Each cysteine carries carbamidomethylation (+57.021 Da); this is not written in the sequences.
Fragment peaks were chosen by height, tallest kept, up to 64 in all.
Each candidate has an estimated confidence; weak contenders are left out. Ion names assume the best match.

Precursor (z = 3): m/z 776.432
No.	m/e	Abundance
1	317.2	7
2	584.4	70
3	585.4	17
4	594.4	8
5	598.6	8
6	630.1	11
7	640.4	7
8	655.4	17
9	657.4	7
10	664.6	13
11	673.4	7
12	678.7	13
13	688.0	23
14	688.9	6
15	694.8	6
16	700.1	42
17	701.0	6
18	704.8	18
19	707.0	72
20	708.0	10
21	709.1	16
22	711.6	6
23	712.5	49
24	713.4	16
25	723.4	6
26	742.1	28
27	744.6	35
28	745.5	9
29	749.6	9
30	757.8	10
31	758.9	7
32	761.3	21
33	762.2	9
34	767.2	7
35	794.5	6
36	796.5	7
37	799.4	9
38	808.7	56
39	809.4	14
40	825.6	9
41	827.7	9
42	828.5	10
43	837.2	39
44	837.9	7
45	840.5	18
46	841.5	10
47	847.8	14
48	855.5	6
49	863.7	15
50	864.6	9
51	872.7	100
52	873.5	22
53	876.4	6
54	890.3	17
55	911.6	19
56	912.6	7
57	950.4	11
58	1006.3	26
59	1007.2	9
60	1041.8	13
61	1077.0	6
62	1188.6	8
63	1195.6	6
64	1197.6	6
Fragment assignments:
y(3) +AAR: 317.2
y(6) +PGL: 584.4
y(7) +A: 655.4
y(8) +G: 712.5
y(9) +Q: 840.5
y(10) +A: 911.6
b(13)^2: 630.1
b(14)^2 +S: 673.4
b(15)^2 +A: 709.1
b(16)^2 +A: 744.6
b(17)^2 +Q: 808.7
b(18)^2 +G: 837.2
b(19)^2 +A: 872.7
b(23)^2: 1041.8
b(24)^2 +A: 1077.0
b(14)-H2O^2: 664.6
b(15)-H2O^2: 700.1
b(19)-H2O^2: 863.7
b(12)^2 or b(6)-NH3: 594.4
b(22)^2 or y(22)-H2O^2: 1006.3
y(6)+i: 585.4
y(8)+i: 713.4
y(9)+i: 841.5
y(10)+i: 912.6
Plausible peptides:
1. LGQLQALHAGVVASAAQGAPGLAAR, fairly high
Modified residues: none; Formula: C101H171N33O30; Intensity explained: 57%; Bond coverage: 10 of 24; Protein match: MIF4G domain-containing protein (CHLRE_12g524100v5, A0A2K3D496); Protein's organism: Chlamydomonas reinhardtii; Measured neutral mass: 2326.274 Da; Order not fixed by the main ion series: L1-A13, P20-L22

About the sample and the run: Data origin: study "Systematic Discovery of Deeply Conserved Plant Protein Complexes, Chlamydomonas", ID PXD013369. The material is from Chlamydomonas reinhardtii. Co-fractionation mass spectrometry (CF-MS) of Chlamydomonas reinhardtii native protein extracts, used to find conserved plant protein complexes. Whole-organism extract of strain UTEX 90 was separated by size exclusion and by ion exchange chromatography. An attempted nuclear extract of the cell-wall-less strain UTEX 2337 was separated by size exclusion. Each fraction was analysed by LC-MS/MS. Sample conditions: run type: fraction series; strain: UTEX 2337 (cell wall-less); material: whole cells; extract: nuclear extract (CelLytic PN kit); method: size exclusion fractionation (BioSep-SEC-s4000), Orbitrap Fusion; fraction: 34. The digesting enzyme was trypsin. Low-resolution MS/MS; allow 0.5 m/z on fragment masses.